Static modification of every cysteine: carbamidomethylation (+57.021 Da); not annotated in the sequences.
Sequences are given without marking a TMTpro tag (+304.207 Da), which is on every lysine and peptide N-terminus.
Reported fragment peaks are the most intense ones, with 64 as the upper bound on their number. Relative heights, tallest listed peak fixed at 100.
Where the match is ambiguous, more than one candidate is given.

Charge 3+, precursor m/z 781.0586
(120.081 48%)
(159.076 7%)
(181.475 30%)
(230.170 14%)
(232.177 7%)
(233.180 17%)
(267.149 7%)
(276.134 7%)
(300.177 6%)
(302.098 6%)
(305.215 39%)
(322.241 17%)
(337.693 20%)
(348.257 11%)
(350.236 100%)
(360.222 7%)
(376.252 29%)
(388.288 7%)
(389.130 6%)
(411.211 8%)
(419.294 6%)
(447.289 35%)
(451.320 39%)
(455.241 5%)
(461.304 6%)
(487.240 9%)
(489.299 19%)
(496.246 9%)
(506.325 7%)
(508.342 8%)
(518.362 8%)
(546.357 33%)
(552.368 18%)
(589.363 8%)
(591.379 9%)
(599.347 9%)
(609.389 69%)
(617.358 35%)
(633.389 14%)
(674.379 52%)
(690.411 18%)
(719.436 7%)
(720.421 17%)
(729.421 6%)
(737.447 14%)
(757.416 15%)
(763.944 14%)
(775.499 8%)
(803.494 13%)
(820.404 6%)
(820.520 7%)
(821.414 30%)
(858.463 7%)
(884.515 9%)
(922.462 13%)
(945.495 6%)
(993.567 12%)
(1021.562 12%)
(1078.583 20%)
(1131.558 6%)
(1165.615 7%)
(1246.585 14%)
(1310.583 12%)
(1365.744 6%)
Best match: PSQGM[+15.9949]TSADDFFQGTK
Certainty: 0.99
PTMs: oxidation on M5
Elemental formula: C89[13C]14H159N21[15N]4O34S
Theoretical neutral mass: 2340.1553 Da
Cleavages seen: 11 of 15
Protein match: Dihydropyrimidinase-related protein 1 (Crmp1, P97427)
Residues: 79-94
Residues the ladder does not order: P1-S2, S7-D10
Ion assignments: imm(F) at 120.081; internal ADD at 302.098; tag ion at 305.215; y4-H2O++ at 360.222; internal SADD at 389.130; y1 at 451.320; a2 at 461.304; b2 at 489.299; y2 at 552.368; a3 at 589.363; y3-H2O at 591.379; b3-H2O at 599.347; y3 at 609.389; b3 at 617.358; b4 at 674.379; y4-H2O at 719.436; y4-NH3 at 720.421; y4 at 737.447; b5-CH4SO at 757.416; b5 at 821.414; b6-CH4SO at 858.463; y5 at 884.515; b6 at 922.462; b7-CH4SO at 945.495; b9-CH4SO at 1131.558; b10-CH4SO at 1246.585; b10 at 1310.583

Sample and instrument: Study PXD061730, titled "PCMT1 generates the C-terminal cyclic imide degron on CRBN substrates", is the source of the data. Species listed for the study: Homo sapiens and Mus musculus. Conditions of this sample: run type: fraction series; material: hippocampus; tmt channels: wild type and Crbn knockout mice (4 each); fraction: 10. Protein digestion was performed with trypsin. Tandem mass spectra were obtained on Orbitrap Eclipse by means of HCD fragmentation.